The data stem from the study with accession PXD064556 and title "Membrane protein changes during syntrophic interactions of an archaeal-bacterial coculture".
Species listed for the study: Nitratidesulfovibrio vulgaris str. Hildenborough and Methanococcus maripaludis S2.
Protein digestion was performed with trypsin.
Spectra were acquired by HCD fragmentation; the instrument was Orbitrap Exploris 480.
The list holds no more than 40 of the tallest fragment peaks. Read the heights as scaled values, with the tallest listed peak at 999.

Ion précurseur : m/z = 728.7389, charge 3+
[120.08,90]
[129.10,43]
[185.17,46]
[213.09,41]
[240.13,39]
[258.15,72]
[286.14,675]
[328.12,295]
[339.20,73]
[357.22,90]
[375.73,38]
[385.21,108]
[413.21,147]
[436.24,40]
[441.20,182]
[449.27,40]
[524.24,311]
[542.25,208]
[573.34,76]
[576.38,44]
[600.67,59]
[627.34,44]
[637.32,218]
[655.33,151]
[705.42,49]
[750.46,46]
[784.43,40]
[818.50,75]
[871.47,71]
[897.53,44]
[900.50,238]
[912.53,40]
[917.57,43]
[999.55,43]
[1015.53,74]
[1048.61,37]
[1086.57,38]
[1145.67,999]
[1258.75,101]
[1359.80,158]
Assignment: GDLVPDDITIPMVLETLKSK (firm, 99%)
PTMs: none; Formula: C97H166N22O32S; Monoisotopic mass: 2183.1759 Da; Mass error: +8.7 ppm; Explained intensity: 71%; Cleavages seen: 10 of 19; Protein's organism: Nitratidesulfovibrio vulgaris; Precursor neutral mass: 2183.195 Da; Residues the ladder does not order: G1-L3, P5-I8, T16-K20
Fragment annotation:
[120.08,90] none
[129.10,43] y1-H2O
[185.17,46] none
[213.09,41] PD internal
[240.13,39] none
[258.15,72] a3
[286.14,675] b3
[328.12,295] PDD internal
[339.20,73] none
[357.22,90] a4
[375.73,38] none
[385.21,108] b4
[413.21,147] none
[436.24,40] none
[441.20,182] PDDI internal
[449.27,40] none
[524.24,311] none
[542.25,208] PDDIT internal
[573.34,76] y10++
[576.38,44] y5
[600.67,59] none
[627.34,44] none
[637.32,218] none
[655.33,151] PDDITI internal
[705.42,49] y6
[750.46,46] none
[784.43,40] none
[818.50,75] y7
[871.47,71] none
[897.53,44] none
[900.50,238] y16++
[912.53,40] none
[917.57,43] y8
[999.55,43] none
[1015.53,74] none
[1048.61,37] y9
[1086.57,38] none
[1145.67,999] y10
[1258.75,101] y11
[1359.80,158] y12